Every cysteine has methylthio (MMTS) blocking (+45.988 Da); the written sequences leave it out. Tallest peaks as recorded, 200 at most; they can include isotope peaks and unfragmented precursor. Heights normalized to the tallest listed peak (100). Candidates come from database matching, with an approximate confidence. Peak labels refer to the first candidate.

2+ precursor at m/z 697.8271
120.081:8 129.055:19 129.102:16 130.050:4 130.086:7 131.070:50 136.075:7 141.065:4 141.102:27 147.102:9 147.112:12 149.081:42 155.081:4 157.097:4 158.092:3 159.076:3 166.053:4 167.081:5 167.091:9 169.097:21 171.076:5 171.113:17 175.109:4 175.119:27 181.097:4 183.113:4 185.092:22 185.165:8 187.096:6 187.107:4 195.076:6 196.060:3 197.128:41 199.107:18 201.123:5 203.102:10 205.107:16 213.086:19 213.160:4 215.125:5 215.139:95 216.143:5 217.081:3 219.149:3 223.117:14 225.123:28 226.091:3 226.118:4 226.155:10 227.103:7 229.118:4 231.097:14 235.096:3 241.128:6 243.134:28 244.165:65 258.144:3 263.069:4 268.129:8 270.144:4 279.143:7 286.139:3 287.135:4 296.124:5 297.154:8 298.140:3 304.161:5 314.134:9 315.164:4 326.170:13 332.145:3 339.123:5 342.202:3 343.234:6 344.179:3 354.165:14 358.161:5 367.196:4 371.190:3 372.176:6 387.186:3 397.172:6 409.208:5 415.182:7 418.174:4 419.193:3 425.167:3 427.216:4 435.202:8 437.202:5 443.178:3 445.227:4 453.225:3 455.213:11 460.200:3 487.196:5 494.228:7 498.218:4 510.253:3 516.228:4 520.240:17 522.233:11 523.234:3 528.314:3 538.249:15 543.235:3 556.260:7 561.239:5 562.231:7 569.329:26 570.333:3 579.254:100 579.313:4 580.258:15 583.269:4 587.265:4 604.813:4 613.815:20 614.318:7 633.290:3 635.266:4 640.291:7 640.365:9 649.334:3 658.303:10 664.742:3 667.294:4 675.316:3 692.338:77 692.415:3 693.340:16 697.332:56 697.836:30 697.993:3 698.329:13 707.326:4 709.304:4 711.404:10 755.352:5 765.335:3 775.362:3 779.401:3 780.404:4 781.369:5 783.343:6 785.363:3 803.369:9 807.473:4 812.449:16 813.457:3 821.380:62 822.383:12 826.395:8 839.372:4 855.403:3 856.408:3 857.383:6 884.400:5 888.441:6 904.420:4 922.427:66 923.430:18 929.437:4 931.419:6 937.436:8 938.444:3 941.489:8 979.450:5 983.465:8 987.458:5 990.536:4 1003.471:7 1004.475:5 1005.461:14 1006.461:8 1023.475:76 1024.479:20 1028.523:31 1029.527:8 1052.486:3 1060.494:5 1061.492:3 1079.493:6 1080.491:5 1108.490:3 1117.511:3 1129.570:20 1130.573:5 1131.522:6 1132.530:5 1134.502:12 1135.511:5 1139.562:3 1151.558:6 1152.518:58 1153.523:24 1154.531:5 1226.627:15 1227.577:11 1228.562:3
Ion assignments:
- 175.119: y1
- 304.161: y2
- 435.202: y3
- 522.233: y4
- 579.254: y5
- 692.338: y6
- 821.380: y7
- 922.427: y8
- 1023.475: y9
- 1152.518: y10
- 243.134: b2
- 372.176: b3
- 158.092: y1-NH3
- 287.135: y2-NH3
- 418.174: y3-NH3
- 561.239: y5-H2O
- 562.231: y5-NH3
- 675.316: y6-NH3
- 803.369: y7-H2O
- 904.420: y8-H2O
- 1005.461: y9-H2O
- 1134.502: y10-H2O
- 225.123: b2-H2O
- 354.165: b3-H2O
- 455.213: b4-H2O
- 556.260: b5-H2O
- 855.403: b8-H2O
- 215.139: a2
- 344.179: a3
- 171.113: int(LG)
- 185.092: int(TT-H2O)
- 203.102: int(TT)
- 213.086: int(ET-H2O)
- 231.097: int(ET)
- 258.144: int(LGS)
- 314.134: int(ETT-H2O)
- 332.145: int(ETT)
- 387.186: int(ELGS)
- 445.227: int(LETT)
- 216.143: a2 isotope
- 523.234: y4 isotope
- 580.258: y5 isotope
- 693.340: y6 isotope
- 822.383: y7 isotope
- 856.408: b8-H2O isotope
- 923.430: y8 isotope
- 1006.461: y9-H2O isotope
- 1024.479: y9 isotope
- 1135.511: y10-H2O isotope
- 1153.523: y10 isotope
- 1154.531: y10 2nd isotope
Proposed peptide: ELETTELGSMER
Certainty: almost certain
Alternative assignments: n/a
Modifications: none | Theoretical neutral mass: 1393.6395 Da | Intensity explained: 45% | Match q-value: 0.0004

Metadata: In terms of species, the sample is from Marchantia polymorpha. Digest: trypsin. The fragmentation method was HCD, and the measurements were made on Orbitrap Exploris 480.